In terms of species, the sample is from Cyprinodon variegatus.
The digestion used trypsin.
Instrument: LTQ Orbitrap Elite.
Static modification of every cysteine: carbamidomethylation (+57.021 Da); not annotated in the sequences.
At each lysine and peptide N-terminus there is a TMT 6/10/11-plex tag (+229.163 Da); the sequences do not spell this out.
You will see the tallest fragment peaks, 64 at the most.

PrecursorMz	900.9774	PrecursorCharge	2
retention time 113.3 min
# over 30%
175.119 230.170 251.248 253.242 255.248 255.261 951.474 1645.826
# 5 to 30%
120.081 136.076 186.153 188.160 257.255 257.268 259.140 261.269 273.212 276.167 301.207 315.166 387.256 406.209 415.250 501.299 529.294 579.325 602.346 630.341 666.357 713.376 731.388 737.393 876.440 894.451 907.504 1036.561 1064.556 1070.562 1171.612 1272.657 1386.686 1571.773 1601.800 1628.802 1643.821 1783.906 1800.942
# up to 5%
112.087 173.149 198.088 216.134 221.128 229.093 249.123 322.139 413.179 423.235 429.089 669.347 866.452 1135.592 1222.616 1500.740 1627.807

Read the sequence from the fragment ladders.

Charge 2+ and m/z 900.9774 put the neutral mass of the precursor at 1799.940 Da.

y ions: C-terminus first, starting mass water plus a proton (19.018):
y1 175.119: +156.101 = R
y2 276.167: +101.048 = T
y3 423.235: +147.068 = F
y(n) 579.325: +156.090 = a gap that could be R, or G + V
y(n) 666.357: +87.032 = S
y(n) 737.393: +71.036 = A
y(n) 907.504: +170.111 = a gap that could be A + V, or G + L/I
y(n) 1070.562: +163.058 = Y
y(n) 1171.612: +101.050 = T
y(n) 1272.657: +101.045 = T
y(n) 1500.740: +228.083 = a gap that could be M + P, or N + N
From the last y ion to the intact peptide (MH+): 300.21 = A with the terminal +229.16

b series from the N-terminal end, starting value H+ (1.007):
b1 301.207: +300.200 = A with the terminal +229.16
b2 415.250: +114.043 = N
b3 529.294: +114.044 = N
b4 630.341: +101.047 = T
b5 731.388: +101.047 = T
b6 894.451: +163.063 = Y
b7 951.474: +57.023 = G
b8 1064.556: +113.082 = L/I
b9 1135.592: +71.036 = A
b10 1222.616: +87.024 = S

Sequence with mass gaps: ANNTTYGLAS(156.090 Da)FTR. Any L could be I.

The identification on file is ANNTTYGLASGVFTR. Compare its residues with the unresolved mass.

GV accounts for the 156.090 gap (calc. 156.090).
The peptide's calculated mass is 1799.937 Da.

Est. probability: 99%
Ions assigned:
- 112.087: imm R-NH3
- 120.081: imm F
- 136.076: imm Y
- 175.119: y1
- 230.170: intact tag
- 259.140: y2-NH3
- 273.212: a1
- 276.167: y2
- 301.207: b1
- 315.166: int ASGV
- 322.139: int TYG
- 387.256: a2
- 406.209: y3-NH3
- 415.250: b2
- 423.235: y3
- 501.299: a3
- 529.294: b3
- 579.325: y5
- 602.346: a4
- 630.341: b4
- 666.357: y6
- 713.376: b5-H2O
- 731.388: b5
- 737.393: y7
- 866.452: a6
- 876.440: b6-H2O
- 894.451: b6
- 907.504: y9
- 951.474: b7
- 1036.561: a8
- 1064.556: b8
- 1070.562: y10
- 1135.592: b9
- 1171.612: y11
- 1222.616: b10
- 1272.657: y12
- 1500.740: y14
- 1800.942: parent